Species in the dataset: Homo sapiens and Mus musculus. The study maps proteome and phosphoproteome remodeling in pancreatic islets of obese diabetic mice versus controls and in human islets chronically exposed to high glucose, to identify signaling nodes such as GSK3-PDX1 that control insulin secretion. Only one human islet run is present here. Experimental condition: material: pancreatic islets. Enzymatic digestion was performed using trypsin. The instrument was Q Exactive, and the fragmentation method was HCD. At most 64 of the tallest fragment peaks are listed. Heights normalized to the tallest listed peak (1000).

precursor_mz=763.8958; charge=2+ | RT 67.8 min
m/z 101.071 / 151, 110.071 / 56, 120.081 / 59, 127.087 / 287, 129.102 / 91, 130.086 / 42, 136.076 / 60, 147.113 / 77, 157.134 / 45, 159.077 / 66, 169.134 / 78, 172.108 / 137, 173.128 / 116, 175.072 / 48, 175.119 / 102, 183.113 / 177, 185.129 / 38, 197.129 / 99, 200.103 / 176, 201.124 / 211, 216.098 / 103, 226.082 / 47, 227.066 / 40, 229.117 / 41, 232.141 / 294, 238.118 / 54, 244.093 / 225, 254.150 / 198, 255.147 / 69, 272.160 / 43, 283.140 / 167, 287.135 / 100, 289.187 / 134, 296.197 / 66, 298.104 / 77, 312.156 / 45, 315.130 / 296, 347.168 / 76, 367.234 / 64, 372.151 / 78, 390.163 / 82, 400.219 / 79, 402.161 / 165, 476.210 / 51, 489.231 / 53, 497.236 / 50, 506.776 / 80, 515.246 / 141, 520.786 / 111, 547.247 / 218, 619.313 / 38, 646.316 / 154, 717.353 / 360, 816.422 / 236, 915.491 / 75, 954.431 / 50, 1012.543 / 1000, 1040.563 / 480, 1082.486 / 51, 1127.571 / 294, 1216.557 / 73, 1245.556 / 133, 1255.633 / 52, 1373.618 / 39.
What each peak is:
- y_1 +R, 175.119
- y_2 +G, 232.141
- y_3 +D, 347.168
- y_4 +E, 476.210
- y_5 +A, 547.247
- y_6 +V, 646.316
- y_7 +A, 717.353
- y_8 +V, 816.422
- y_9 +V, 915.491
- y_10 +P, 1012.543
- y_10++, 506.776
- y_11 +D, 1127.571
- y_12 +Q, 1255.633
- b_2 +LS, 201.124
- b_3 +A, 272.160
- b_4 +Q, 400.219
- b_5 +D, 515.246
- y_12-H2O++, 619.313
- b_2-H2O, 183.113
- b_3-H2O, 254.150
- b_5-H2O, 497.236
- a_2, 173.128
- internal-SA, 159.077
- internal-PV-CO, 169.134
- internal-AQ-CO, 172.108
- internal-PV, 197.129
- internal-AQ, 200.103
- internal-QD-CO, 216.098
- internal-QD, 244.093
- internal-SAQ, 287.135
- internal-PVV, 296.197
- internal-DPV, 312.156
- internal-AQD, 315.130
- internal-PVVA, 367.234
- internal-SAQD, 402.161
- immonium Q, 101.071
Putative IDs: {"LSAQDPVVAVAEDGR": "99%"}
Elemental formula: C64H107N19O24 | Monoisotopic mass: 1525.7736 Da | Share of listed intensity explained: 69% | Taxon: Homo sapiens | Measured neutral mass: 1525.777 Da | Stretches of unproven order: L1-S2